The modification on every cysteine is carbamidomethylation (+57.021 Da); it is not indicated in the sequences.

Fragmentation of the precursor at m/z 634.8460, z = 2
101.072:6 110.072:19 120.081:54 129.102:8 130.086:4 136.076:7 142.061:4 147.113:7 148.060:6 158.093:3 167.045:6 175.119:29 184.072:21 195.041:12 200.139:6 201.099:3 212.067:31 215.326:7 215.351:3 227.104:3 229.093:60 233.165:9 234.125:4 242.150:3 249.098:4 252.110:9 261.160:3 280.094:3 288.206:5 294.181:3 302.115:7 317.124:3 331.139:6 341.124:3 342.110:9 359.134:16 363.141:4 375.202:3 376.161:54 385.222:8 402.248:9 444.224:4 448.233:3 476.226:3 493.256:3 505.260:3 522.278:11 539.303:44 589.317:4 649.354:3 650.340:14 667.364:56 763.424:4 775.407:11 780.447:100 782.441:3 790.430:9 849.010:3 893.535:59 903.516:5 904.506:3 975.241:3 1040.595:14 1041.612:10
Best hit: NNFLLQHNIR [near certain, 99%]
Elemental formula: C56H89N19O15
Calculated monoisotopic mass: 1267.6786 Da
Precursor mass error: -0.9 ppm
Cleavages seen: 8 of 9
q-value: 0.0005
Peptide ends: one end was not made by the enzyme
Residues the ladder does not order: none
Explained peaks: y6 (780.45); b2 (229.09); y7 (893.54); y5 (667.36); b3 (376.16); F immonium (120.08); y4 (539.30); b2-NH3 (212.07); y1 (175.12); H immonium (110.07); b3-NH3 (359.13); y5-NH3 (650.34); y8 (1040.60); y4-NH3 (522.28); y3 (402.25); int(FL-CO) (233.17); int(HN) (252.11); y3-NH3 (385.22); Q immonium (101.07); y2 (288.21); y6-NH3 (763.42); a2 (201.10); int(NFL) (375.20); int(LQHN) (493.26); int(FL) (261.16); int(LQ) (242.15); y1-NH3 (158.09)

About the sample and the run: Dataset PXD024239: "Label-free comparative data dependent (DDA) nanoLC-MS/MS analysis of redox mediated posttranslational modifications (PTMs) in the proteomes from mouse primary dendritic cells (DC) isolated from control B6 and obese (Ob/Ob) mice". Source organism: Mus musculus. Proteins were digested with trypsin. Recorded on Q Exactive HF.